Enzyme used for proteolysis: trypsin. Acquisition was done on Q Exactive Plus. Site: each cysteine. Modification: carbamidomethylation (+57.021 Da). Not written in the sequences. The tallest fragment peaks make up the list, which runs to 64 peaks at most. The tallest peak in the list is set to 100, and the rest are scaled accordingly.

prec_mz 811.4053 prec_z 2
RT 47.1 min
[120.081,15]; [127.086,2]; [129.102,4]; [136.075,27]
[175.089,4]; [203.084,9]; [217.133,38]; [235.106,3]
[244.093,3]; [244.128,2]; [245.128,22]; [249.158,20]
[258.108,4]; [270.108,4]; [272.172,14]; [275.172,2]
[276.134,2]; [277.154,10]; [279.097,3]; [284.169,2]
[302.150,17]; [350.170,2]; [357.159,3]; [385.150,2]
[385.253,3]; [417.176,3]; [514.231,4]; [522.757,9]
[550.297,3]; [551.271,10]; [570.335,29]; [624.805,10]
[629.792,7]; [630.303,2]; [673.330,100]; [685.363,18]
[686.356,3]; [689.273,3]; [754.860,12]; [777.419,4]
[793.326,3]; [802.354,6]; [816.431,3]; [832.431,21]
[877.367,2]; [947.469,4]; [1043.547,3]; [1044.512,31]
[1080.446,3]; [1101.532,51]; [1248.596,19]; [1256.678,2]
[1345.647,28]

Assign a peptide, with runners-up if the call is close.
1. LYPFGPDFDGQLPR	confident

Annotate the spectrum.
y2 +PR: 272.172
y3 +L: 385.253
y5 +GQ: 570.335
y6 +D: 685.363
y7 +F: 832.431
y8 +D: 947.469
y9 +P: 1044.512
y9^2: 522.757
y10 +G: 1101.532
y10^2: 551.271
y11 +F: 1248.596
y11^2: 624.805
y12 +P: 1345.647
y12^2: 673.330
y13^2 +Y: 754.860
b2 +LY: 277.154
a2: 249.158
int(PF-CO): 217.133
int(PF): 245.128
int(GPD): 270.108
int(PFG): 302.150
int(FGPD): 417.176
int(PFGPD): 514.231
imm F: 120.081
imm Y: 136.075

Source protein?
Nidogen (NEZAVI_LOCUS6249, A0A9P0H642), residues 27 to 40.

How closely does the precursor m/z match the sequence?
A theoretical m/z of 811.4041 puts the error at +1.5 ppm.